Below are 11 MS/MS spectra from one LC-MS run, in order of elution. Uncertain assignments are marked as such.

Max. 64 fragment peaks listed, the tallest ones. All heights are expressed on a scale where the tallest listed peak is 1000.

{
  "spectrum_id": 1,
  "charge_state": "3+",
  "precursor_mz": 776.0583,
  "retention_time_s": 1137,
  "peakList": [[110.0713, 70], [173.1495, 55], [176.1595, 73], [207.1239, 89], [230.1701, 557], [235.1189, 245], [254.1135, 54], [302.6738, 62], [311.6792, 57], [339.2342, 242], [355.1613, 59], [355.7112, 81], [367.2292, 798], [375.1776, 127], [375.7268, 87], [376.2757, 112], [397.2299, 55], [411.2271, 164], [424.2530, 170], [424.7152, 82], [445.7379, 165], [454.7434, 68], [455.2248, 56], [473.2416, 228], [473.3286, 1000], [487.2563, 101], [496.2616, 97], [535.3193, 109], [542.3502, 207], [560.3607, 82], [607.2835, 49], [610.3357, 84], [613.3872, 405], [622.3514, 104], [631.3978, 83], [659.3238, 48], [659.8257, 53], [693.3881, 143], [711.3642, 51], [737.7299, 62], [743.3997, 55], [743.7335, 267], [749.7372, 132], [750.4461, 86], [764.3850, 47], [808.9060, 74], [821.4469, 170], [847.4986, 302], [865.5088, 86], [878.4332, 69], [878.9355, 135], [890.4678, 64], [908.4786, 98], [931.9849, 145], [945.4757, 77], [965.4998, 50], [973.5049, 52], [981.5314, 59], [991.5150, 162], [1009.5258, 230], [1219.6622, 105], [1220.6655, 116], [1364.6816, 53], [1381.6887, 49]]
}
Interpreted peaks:
- H immonium, 110.0713
- internal PH-CO, 207.1239
- whole tag, 230.1701
- internal PH, 235.1189
- b4-H2O 2+, 302.6738
- b4 2+, 311.6792
- a1, 339.2342
- b1, 367.2292
- y5-H3PO4 2+, 375.7268
- y1, 376.2757
- b6 2+, 411.2271
- y6-H3PO4 2+, 424.2530
- y5 2+, 424.7152
- b7-H2O 2+, 445.7379
- b7 2+, 454.7434
- internal PASAQ, 455.2248
- y6 2+, 473.2416
- y2, 473.3286
- b8-H2O 2+, 496.2616
- b3, 535.3193
- y3-H3PO4, 542.3502
- internal PSSTPH, 607.2835
- y10-H3PO4 2+, 610.3357
- y4-H3PO4, 613.3872
- b4, 622.3514
- y10 2+, 659.3238
- y10 2+ 13C, 659.8257
- b5, 693.3881
- y4, 711.3642
- precursor-H3PO4 3+, 743.3997
- y5-H3PO4, 750.4461
- b6, 821.4469
- y6-H3PO4, 847.4986
- b16-H3PO4 2+, 878.4332
- b16-H3PO4 2+ 13C, 878.9355
- b7-H2O, 890.4678
- b7, 908.4786
- y6, 945.4757
- a8, 981.5314
- b8-H2O, 991.5150
- b8, 1009.5258
- y10-H3PO4, 1219.6622
- y10-H3PO4 13C, 1220.6655
- b12, 1381.6887
Candidates, best first:
1. [TMT6plex]-HPASAQSTPSSTPHAS[Phospho]PK[TMT6plex] (confidence 99%)
PTMs: a TMT 6/10/11-plex tag on the N-terminus, phosphorylation on S16 and a TMT 6/10/11-plex tag on K18; Mass error: +0.5 ppm

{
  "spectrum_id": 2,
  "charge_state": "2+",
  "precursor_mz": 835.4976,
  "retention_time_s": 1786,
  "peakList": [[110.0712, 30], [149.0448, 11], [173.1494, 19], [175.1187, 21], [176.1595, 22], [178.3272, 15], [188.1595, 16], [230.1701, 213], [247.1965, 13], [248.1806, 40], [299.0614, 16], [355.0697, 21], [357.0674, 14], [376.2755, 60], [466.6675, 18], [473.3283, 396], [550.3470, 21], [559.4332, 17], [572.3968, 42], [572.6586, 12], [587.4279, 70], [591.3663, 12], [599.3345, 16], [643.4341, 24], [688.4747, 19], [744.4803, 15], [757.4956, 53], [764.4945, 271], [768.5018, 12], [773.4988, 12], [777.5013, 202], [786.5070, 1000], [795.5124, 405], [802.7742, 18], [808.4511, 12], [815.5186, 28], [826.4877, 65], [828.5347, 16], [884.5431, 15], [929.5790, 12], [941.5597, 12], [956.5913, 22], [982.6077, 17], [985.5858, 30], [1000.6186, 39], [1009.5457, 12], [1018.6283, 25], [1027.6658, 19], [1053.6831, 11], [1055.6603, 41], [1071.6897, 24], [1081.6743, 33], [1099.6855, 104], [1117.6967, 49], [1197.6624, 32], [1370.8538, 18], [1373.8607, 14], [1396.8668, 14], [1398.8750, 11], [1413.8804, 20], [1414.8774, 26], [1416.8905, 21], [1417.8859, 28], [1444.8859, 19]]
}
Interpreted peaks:
- whole tag, 230.1701
- y1, 376.2755
- y2, 473.3283
- b7-H3PO4 2+, 550.3470
- a1, 559.4332
- y3, 572.3968
- b1, 587.4279
- b7 2+, 599.3345
- y4, 643.4341
- b2, 688.4747
- y5, 744.4803
- b3-H3PO4, 757.4956
- precursor-H3PO4 2+, 786.5070
- y6, 815.5186
- precursor-H2O 2+, 826.4877
- b4-H3PO4, 828.5347
- y7-H3PO4, 884.5431
- b5-H3PO4, 929.5790
- y8-H3PO4, 985.5858
- b6-H3PO4, 1000.6186
- b5-H2O, 1009.5457
- b7-H3PO4, 1099.6855
- b7, 1197.6624
Candidates, best first:
1. [TMT6plex]-K[TMT6plex]TS[Phospho]ATAVPK[TMT6plex] (confidence 99%)
PTMs: a TMT 6/10/11-plex tag on the N-terminus, a TMT 6/10/11-plex tag on K1, phosphorylation on S3 and a TMT 6/10/11-plex tag on K9; Mass error: +1.3 ppm; Species: Mus musculus

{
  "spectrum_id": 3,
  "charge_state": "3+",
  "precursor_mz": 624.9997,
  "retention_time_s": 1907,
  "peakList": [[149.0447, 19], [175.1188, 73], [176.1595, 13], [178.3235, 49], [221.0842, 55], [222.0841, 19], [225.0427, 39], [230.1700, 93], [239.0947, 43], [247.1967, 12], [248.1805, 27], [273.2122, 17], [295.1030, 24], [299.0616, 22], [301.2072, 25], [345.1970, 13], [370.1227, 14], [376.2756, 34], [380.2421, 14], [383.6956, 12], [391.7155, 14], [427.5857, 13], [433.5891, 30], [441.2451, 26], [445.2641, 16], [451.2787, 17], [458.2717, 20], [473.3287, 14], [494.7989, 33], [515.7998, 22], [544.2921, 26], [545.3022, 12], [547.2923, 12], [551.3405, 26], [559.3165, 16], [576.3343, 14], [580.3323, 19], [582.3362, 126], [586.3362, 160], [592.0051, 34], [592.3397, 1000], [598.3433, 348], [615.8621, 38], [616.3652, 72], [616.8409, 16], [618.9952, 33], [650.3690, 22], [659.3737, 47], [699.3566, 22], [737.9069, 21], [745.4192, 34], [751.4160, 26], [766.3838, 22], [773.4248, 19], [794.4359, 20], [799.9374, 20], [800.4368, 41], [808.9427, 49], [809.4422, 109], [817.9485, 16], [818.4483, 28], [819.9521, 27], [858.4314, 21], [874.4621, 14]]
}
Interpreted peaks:
- y1, 175.1188
- whole tag, 230.1700
- a1, 273.2122
- b1, 301.2072
- y4-NH3, 441.2451
- b5-H3PO4 2+, 451.2787
- y4, 458.2717
- b6-H3PO4 2+, 515.7998
- b4-H3PO4, 544.2921
- y5, 545.3022
- b7-H3PO4 2+, 559.3165
- precursor-H3PO4 3+, 592.3397
- b8-H3PO4 2+, 615.8621
- y9 2+, 616.3652
- precursor-H2O 3+, 618.9952
- b9-H3PO4 2+, 659.3737
- b9-H2O 2+, 699.3566
- y12-H3PO4 2+, 737.9069
- y7, 745.4192
- b11-H3PO4 2+, 751.4160
- y8, 874.4621
Candidates, best first:
1. [TMT6plex]-ASSS[Phospho]K[TMT6plex]ESLSPSVR (confidence 40%)
2. [TMT6plex]-AS[Phospho]SSK[TMT6plex]ESLSPSVR (confidence 35%)
3. [TMT6plex]-ASS[Phospho]SK[TMT6plex]ESLSPSVR (confidence 25%)
Species: Mus musculus

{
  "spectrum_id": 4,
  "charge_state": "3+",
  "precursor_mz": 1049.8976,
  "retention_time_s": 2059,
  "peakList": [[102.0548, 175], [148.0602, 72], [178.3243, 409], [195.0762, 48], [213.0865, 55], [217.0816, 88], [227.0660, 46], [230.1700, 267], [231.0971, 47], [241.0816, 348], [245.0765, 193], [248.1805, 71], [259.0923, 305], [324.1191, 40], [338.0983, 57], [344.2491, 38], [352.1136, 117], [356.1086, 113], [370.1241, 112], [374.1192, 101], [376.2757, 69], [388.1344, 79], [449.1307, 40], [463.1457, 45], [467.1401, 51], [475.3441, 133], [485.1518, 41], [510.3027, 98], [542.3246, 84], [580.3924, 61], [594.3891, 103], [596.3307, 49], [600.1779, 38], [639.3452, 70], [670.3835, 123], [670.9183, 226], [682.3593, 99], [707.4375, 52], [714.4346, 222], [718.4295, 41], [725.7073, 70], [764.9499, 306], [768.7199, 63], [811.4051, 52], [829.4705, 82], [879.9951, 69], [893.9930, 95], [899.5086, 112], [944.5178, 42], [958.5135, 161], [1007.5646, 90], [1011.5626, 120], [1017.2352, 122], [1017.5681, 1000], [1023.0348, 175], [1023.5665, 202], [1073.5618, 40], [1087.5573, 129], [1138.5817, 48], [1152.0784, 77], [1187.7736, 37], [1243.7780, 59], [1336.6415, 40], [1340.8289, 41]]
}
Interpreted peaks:
- whole tag, 230.1700
- y1, 376.2757
- y2, 475.3441
- b3-H2O, 542.3246
- b4-H2O, 670.3835
- y8 2+, 670.9183
- y9 2+, 714.4346
- y4, 718.4295
- y13 2+, 899.5086
- precursor-H3PO4 3+, 1017.2352
- y7, 1243.7780
- y8, 1340.8289
Candidates, best first:
1. [TMT6plex]-RSSQPS[Phospho]PTTVPASDSPPAK[TMT6plex]QDVK[TMT6plex] (confidence 30%)
2. [TMT6plex]-RSS[Phospho]QPSPTTVPASDSPPAK[TMT6plex]QDVK[TMT6plex] (confidence 25%)
3. [TMT6plex]-RS[Phospho]SQPSPTTVPASDSPPAK[TMT6plex]QDVK[TMT6plex] (confidence 20%)
4. [TMT6plex]-RSSQPSPTT[Phospho]VPASDSPPAK[TMT6plex]QDVK[TMT6plex] (confidence 5%)
Species: Mus musculus

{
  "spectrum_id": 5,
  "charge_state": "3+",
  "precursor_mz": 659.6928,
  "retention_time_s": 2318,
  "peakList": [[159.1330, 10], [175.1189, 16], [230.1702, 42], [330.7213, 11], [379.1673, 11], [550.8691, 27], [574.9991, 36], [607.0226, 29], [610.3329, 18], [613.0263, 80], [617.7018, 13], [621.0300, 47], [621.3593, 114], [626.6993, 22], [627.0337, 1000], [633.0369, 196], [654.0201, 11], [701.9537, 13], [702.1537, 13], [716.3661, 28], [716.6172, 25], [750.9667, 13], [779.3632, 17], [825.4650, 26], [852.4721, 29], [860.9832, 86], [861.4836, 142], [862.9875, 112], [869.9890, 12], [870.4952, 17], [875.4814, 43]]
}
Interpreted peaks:
- y1, 175.1189
- whole tag, 230.1702
- y3 2+, 330.7213
- b1, 379.1673
- y5-H3PO4 2+, 550.8691
- b7-H3PO4 2+, 610.3329
- precursor-H3PO4 3+, 627.0337
- precursor-NH3 3+, 654.0201
- y9-H3PO4 2+, 750.9667
- b5, 779.3632
Candidates, best first:
1. [TMT6plex]-C[Methylthio]ASLEK[TMT6plex]T[Phospho]K[TMT6plex]QR (confidence 90%)
PTMs: a TMT 6/10/11-plex tag on the N-terminus, methylthio (MMTS) blocking on C1, a TMT 6/10/11-plex tag on K6, phosphorylation on T7 and a TMT 6/10/11-plex tag on K8; Mass error: +0.4 ppm

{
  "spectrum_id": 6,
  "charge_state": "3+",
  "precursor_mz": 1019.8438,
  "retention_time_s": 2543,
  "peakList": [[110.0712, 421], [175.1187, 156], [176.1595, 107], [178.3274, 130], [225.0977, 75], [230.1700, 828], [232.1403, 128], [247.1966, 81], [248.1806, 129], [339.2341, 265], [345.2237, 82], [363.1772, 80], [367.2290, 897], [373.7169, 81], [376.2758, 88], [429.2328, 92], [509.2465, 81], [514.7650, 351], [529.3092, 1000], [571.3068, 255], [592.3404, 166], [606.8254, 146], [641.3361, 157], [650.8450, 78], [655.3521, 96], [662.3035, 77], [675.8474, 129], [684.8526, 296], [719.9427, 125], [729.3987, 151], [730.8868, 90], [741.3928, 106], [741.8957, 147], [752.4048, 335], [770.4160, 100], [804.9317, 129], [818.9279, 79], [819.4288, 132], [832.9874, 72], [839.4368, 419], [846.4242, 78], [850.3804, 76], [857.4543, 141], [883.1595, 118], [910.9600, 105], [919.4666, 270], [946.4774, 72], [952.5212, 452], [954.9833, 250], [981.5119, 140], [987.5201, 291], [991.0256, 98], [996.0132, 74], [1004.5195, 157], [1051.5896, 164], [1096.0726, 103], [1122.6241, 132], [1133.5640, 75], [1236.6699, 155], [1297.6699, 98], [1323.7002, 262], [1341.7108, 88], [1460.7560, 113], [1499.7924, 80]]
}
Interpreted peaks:
- H immonium, 110.0712
- y1, 175.1187
- internal HS, 225.0977
- whole tag, 230.1700
- y2, 232.1403
- a1, 339.2341
- y3, 345.2237
- internal PGAH, 363.1772
- b1, 367.2290
- b6 2+, 429.2328
- b8 2+, 514.7650
- y5, 529.3092
- b9 2+, 571.3068
- b4, 592.3404
- b10 2+, 606.8254
- b11-H2O 2+, 641.3361
- y7-H3PO4, 655.3521
- b12-H2O 2+, 684.8526
- b5, 729.3987
- y15-H3PO4 2+, 730.8868
- b13-H2O 2+, 741.3928
- b13-H2O 2+ 13C, 741.8957
- y8-H3PO4, 752.4048
- b14 2+, 818.9279
- b14 2+ 13C, 819.4288
- y8, 850.3804
- b6, 857.4543
- b16-NH3 2+, 910.9600
- b16 2+, 919.4666
- b17-NH3 2+, 946.4774
- y10-H3PO4, 952.5212
- b17 2+, 954.9833
- b18-NH3 2+, 996.0132
- b18 2+, 1004.5195
- y11-H3PO4, 1051.5896
- b20-NH3 2+, 1096.0726
- y12-H3PO4, 1122.6241
- y13-H3PO4, 1236.6699
- y14-H3PO4, 1323.7002
- y15-H3PO4, 1460.7560
- b13, 1499.7924
Candidates, best first:
1. [TMT6plex]-HPGAHQGNLASSLHSNAVISPGS[Phospho]PSLGR (confidence 98%)
PTMs: a TMT 6/10/11-plex tag on the N-terminus and phosphorylation on S23; Mass error: -1.6 ppm; Species: Mus musculus

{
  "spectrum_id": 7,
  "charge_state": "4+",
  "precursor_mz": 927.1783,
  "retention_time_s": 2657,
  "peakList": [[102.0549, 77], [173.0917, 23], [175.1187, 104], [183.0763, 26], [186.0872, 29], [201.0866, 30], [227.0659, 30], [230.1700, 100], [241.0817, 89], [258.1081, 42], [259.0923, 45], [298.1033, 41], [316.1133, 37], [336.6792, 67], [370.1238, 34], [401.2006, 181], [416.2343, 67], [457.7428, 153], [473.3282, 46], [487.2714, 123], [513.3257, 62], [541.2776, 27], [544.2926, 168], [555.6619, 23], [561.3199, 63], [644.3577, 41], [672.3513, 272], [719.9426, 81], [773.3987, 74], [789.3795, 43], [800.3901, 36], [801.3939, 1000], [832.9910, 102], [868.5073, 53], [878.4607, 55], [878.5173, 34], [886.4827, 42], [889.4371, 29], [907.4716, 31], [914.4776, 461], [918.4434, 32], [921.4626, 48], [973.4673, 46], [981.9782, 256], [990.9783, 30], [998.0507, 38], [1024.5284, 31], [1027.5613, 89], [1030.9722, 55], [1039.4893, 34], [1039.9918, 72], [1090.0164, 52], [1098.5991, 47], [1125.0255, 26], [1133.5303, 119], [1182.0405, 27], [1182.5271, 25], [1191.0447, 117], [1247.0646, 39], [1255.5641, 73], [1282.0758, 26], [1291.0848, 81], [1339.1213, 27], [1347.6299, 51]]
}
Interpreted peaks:
- E immonium, 102.0549
- internal EA-CO, 173.0917
- y1, 175.1187
- internal EA-H2O, 183.0763
- internal GQ, 186.0872
- internal EA, 201.0866
- whole tag, 230.1700
- internal QE, 258.1081
- internal AED-H2O, 298.1033
- internal AED, 316.1133
- b2, 416.2343
- b3, 487.2714
- y4-H3PO4, 513.3257
- y10-H3PO4 2+, 541.2776
- b4, 544.2926
- a5, 644.3577
- b5, 672.3513
- a6, 773.3987
- y15-H3PO4 2+, 789.3795
- b6, 801.3939
- a7, 886.4827
- y17-H3PO4 2+, 889.4371
- b7, 914.4776
- y19-H3PO4 2+, 981.9782
- y9-H3PO4, 1024.5284
- b8, 1027.5613
- y19 2+, 1030.9722
- y20-H3PO4 2+, 1039.4893
- y20-H3PO4 2+ 13C, 1039.9918
- y21-H3PO4 2+, 1090.0164
- b9, 1098.5991
- y22-H3PO4 2+, 1133.5303
- y22 2+, 1182.5271
- y23-H3PO4 2+, 1191.0447
- y25-H3PO4 2+, 1291.0848
- y26-H3PO4 2+, 1347.6299
Candidates, best first:
1. [TMT6plex]-GEAGQELLAEDSTDGQSLGHSNTGPGNQDS[Phospho]LRR (confidence 98%)
PTMs: a TMT 6/10/11-plex tag on the N-terminus and phosphorylation on S30; Mass error: -0.7 ppm; Species: Mus musculus

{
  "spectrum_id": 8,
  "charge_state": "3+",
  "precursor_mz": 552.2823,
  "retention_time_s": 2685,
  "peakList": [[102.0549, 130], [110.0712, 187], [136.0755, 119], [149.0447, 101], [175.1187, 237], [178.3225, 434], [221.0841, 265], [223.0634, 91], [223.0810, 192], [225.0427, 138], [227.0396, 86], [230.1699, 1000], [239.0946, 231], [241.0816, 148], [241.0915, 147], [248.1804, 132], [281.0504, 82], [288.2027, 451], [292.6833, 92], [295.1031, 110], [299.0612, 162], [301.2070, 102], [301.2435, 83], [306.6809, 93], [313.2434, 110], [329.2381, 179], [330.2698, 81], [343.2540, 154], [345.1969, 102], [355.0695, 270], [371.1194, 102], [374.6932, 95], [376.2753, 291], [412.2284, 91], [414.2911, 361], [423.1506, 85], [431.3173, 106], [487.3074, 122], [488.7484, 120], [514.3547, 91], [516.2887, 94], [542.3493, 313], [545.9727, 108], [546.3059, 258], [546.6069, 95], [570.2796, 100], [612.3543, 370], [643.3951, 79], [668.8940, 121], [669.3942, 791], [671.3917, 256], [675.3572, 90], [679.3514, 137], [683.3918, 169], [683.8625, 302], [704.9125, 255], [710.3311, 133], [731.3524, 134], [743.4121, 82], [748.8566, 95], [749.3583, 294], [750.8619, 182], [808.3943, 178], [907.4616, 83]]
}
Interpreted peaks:
- E immonium, 102.0549
- Y immonium, 136.0755
- y1, 175.1187
- whole tag, 230.1699
- a1, 301.2435
- b1, 329.2381
- b4 2+, 374.6932
- b6 2+, 488.7484
- y4, 516.2887
- precursor-NH3 3+, 546.6069
- b7 2+, 570.2796
- y5, 679.3514
- b4-NH3, 731.3524
- y6, 808.3943
- y7, 907.4616
Candidates, best first:
1. [TMT6plex]-VC[Methylthio]NRVEYLNNR (confidence 90%)
PTMs: a TMT 6/10/11-plex tag on the N-terminus and methylthio (MMTS) blocking on C2; Mass error: -1.9 ppm; Species: Mus musculus

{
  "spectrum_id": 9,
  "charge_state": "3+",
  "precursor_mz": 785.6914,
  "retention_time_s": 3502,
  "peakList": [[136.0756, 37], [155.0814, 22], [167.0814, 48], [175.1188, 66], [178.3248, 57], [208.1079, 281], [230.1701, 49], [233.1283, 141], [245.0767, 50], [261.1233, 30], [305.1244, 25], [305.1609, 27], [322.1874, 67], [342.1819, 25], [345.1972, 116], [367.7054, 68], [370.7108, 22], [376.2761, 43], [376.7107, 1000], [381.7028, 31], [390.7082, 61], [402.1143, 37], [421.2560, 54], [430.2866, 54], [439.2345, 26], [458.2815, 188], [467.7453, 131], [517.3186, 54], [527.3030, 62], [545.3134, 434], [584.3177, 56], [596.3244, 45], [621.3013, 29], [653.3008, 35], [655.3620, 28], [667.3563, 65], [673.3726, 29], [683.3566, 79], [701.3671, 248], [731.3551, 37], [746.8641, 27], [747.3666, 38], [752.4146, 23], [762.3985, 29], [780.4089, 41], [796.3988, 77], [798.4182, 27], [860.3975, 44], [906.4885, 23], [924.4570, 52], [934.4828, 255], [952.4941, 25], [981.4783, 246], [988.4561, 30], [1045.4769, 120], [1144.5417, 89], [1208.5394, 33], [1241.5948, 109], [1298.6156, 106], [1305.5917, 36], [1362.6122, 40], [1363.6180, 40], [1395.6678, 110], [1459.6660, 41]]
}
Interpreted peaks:
- Y immonium, 136.0756
- y1, 175.1188
- whole tag, 230.1701
- y2-NH3, 305.1609
- y2, 322.1874
- b1, 345.1972
- y3, 421.2560
- a2, 430.2866
- b2, 458.2815
- a3, 517.3186
- b3-H2O, 527.3030
- b3, 545.3134
- y4, 584.3177
- y10-CH4SO 2+, 621.3013
- y10 2+, 653.3008
- y5-CH4SO, 667.3563
- b5-H3PO4, 701.3671
- y5, 731.3551
- y6-CH4SO, 796.3988
- b6-H3PO4, 798.4182
- y6, 860.3975
- y7-CH4SO, 924.4570
- b8-H3PO4, 952.4941
- y8-CH4SO, 981.4783
- y7, 988.4561
- y8, 1045.4769
- y9-CH4SO, 1144.5417
- y9, 1208.5394
- y10-CH4SO, 1241.5948
- y11-CH4SO, 1298.6156
- y10, 1305.5917
- y11, 1362.6122
- y11 13C, 1363.6180
- y12-CH4SO, 1395.6678
- y12, 1459.6660
Candidates, best first:
1. [TMT6plex]-DLSSS[Phospho]PPGPYGQEM[Oxidation]YVFR (confidence 75%)
2. [TMT6plex]-DLSS[Phospho]SPPGPYGQEM[Oxidation]YVFR (confidence 20%)
Species: Mus musculus

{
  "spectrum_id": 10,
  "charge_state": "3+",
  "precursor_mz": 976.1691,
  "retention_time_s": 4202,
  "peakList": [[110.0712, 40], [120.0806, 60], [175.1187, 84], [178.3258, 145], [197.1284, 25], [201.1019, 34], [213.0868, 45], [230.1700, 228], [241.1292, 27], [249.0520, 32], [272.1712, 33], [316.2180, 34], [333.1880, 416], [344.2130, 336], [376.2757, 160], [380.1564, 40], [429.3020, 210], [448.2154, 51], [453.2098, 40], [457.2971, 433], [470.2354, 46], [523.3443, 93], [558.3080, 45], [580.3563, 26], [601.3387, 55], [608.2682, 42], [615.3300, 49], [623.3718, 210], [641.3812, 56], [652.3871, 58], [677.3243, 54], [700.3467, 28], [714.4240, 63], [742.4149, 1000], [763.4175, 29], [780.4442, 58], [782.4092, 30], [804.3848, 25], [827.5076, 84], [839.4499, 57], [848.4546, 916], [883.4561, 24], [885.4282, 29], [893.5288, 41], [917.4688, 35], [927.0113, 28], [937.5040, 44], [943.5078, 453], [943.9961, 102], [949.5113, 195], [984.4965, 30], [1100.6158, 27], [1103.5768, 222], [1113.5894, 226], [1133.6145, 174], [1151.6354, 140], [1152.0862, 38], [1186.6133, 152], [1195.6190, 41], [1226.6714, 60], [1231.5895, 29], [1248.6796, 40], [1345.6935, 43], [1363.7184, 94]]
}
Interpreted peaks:
- y1, 175.1187
- internal PV, 197.1284
- internal DP, 213.0868
- whole tag, 230.1700
- a1, 316.2180
- y3, 333.1880
- b1, 344.2130
- a2, 429.3020
- y4, 448.2154
- b2, 457.2971
- internal PDTR, 470.2354
- b4-H3PO4, 623.3718
- y13 2+, 742.4149
- y7, 804.3848
- y15-H2O 2+, 839.4499
- y15 2+, 848.4546
- y8, 917.4688
- precursor-H3PO4 3+, 943.5078
- y20 2+, 1103.5768
- y10, 1113.5894
- b9-H3PO4, 1133.6145
- y22-H3PO4 2+, 1186.6133
- y11, 1226.6714
- b9, 1231.5895
- b11-H3PO4, 1345.6935
Candidates, best first:
1. [TMT6plex]-NIPS[Phospho]PGQLDPDTRIPVINLEDGTR (confidence 99%)
PTMs: a TMT 6/10/11-plex tag on the N-terminus and phosphorylation on S4; Mass error: +1.9 ppm; Species: Mus musculus

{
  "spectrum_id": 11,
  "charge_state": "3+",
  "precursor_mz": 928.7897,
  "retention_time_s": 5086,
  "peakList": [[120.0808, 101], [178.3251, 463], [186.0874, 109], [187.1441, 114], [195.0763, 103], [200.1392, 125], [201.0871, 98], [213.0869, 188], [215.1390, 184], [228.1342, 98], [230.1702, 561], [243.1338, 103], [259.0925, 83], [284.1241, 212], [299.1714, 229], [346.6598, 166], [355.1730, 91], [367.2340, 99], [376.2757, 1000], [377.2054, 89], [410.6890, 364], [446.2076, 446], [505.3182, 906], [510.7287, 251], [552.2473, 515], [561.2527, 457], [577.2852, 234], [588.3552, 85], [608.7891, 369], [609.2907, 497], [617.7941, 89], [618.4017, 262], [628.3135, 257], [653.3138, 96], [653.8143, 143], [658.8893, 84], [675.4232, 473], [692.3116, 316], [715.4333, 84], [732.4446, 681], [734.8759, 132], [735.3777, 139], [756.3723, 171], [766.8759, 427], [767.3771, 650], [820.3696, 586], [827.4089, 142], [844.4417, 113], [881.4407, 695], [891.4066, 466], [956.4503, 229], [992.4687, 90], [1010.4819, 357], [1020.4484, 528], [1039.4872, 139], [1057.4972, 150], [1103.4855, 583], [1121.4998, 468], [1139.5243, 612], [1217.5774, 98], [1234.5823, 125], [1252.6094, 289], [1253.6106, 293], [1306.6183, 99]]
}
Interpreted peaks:
- internal AN, 186.0874
- internal TI-CO, 187.1441
- internal NL-CO, 200.1392
- internal AE, 201.0871
- internal TI, 215.1390
- internal NL, 228.1342
- whole tag, 230.1702
- internal IE, 243.1338
- internal EE, 259.0925
- internal IAN, 299.1714
- y1, 376.2757
- b1, 377.2054
- y2, 505.3182
- b3, 577.2852
- y3, 618.4017
- b4-CH4SO, 628.3135
- y4, 675.4232
- b4, 692.3116
- y5, 732.4446
- b5-CH4SO, 756.3723
- y12-NH3 2+, 767.3771
- b5, 820.3696
- b6-CH4SO, 827.4089
- y6, 881.4407
- b6, 891.4066
- b7-CH4SO, 956.4503
- y7-H2O, 992.4687
- y7, 1010.4819
- b7, 1020.4484
- b8-CH4SO, 1057.4972
- b8-H2O, 1103.4855
- b8, 1121.4998
- y8, 1139.5243
- b9, 1234.5823
- y9, 1252.6094
- y9 13C, 1253.6106
Candidates, best first:
1. [TMT6plex]-M[Oxidation]AEDQAETIANLIEEC[Methylthio]GGLEK[TMT6plex] (confidence 99%)
PTMs: a TMT 6/10/11-plex tag on the N-terminus, oxidation on M1, methylthio (MMTS) blocking on C16 and a TMT 6/10/11-plex tag on K21; Mass error: +1.4 ppm; Species: Mus musculus

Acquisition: Organism: Mus musculus. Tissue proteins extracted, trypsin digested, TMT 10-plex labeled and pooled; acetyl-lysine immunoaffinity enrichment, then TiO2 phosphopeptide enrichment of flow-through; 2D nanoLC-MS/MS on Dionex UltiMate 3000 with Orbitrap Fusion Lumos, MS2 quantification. The sample: strain: C57BL/6J; material: quadriceps muscle; extract: TiO2 phosphopeptide enrichment (acetyl-lysine flow-through); sex: male; mixed groups: young, aged, aged + Corylin, pooled reference. Peptides were generated by digestion with trypsin. What were the spectra measured on? Orbitrap Fusion Lumos.